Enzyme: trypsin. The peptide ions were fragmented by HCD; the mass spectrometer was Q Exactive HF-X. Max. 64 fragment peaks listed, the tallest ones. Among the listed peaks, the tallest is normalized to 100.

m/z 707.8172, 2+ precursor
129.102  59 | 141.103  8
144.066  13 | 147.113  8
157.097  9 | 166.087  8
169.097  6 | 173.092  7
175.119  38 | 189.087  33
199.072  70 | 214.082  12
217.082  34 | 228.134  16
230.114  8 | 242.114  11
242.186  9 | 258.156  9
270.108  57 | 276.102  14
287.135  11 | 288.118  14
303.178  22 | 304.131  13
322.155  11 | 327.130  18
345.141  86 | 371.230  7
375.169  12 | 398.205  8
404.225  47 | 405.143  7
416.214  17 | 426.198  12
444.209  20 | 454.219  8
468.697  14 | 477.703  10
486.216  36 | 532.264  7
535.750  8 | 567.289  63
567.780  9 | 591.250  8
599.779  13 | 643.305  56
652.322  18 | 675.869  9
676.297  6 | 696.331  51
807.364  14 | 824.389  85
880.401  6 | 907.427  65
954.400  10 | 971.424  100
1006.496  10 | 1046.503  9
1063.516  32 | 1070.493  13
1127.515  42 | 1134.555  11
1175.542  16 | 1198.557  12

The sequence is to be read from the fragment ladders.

The precursor is at m/z 707.8172, its charge is 2+, and its neutral mass is 1413.620 Da.

The y-ion series, read from the C-terminus, with a start of 19.018 (water plus a proton):
y1 175.119: +156.101 = R
y2 303.178: +128.059 = Q
y3 404.225: +101.047 = T
y4 567.289: +163.064 = Y
y5 696.331: +129.042 = E
y6 824.389: +128.058 = Q
y7 971.424: +147.035 = M(+15.99)
y8 1070.493: +99.069 = V
y9 1127.515: +57.022 = G
y10 1198.557: +71.042 = A
Last y ion to whole peptide (MH+): 216.07 = a gap, perhaps D + T, or E + S

The b series goes from the N-terminus, and its starting value is a proton (1.007):
b2 217.082: +216.075 = a gap, perhaps D + T, or E + S
b3 288.118: +71.036 = A
b4 345.141: +57.023 = G
b5 444.209: +99.068 = V
b6 591.250: +147.041 = M(+15.99)

Reading, N- to C-terminus: [216.075]AGVM(+15.99)QEYTQR (unresolved stretches are given as masses).

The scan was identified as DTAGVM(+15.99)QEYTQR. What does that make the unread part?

DT weighs 216.075, for the gap of 216.075.
The peptide's calculated mass is 1413.619 Da.

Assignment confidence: 99%
Peaks accounted for: 129.102 = GV-CO internal; 157.097 = GV internal; 173.092 = TA internal; 175.119 = y1; 189.087 = a2; 199.072 = b2-H2O; 217.082 = b2; 228.134 = AGV internal; 230.114 = TQ internal; 270.108 = b3-H2O; 276.102 = M(+15.99)Q internal; 288.118 = b3; 303.178 = y2; 304.131 = GVM(+15.99) internal; 327.130 = b4-H2O; 345.141 = b4; 375.169 = VM(+15.99)Q internal; 404.225 = y3; 405.143 = M(+15.99)QE internal; 416.214 = a5; 426.198 = b5-H2O; 444.209 = b5; 454.219 = y7-CH4SO^2; 477.703 = y7-NH3^2; 486.216 = y7^2; 535.750 = y8^2; 567.289 = y4; 567.780 = y10-CH4SO^2; 591.250 = b6; 599.779 = y10^2; 696.331 = y5; 807.364 = y6-NH3; 824.389 = y6; 907.427 = y7-CH4SO; 954.400 = y7-NH3; 971.424 = y7; 1006.496 = y8-CH4SO; 1063.516 = y9-CH4SO; 1070.493 = y8; 1127.515 = y9; 1134.555 = y10-CH4SO; 1198.557 = y10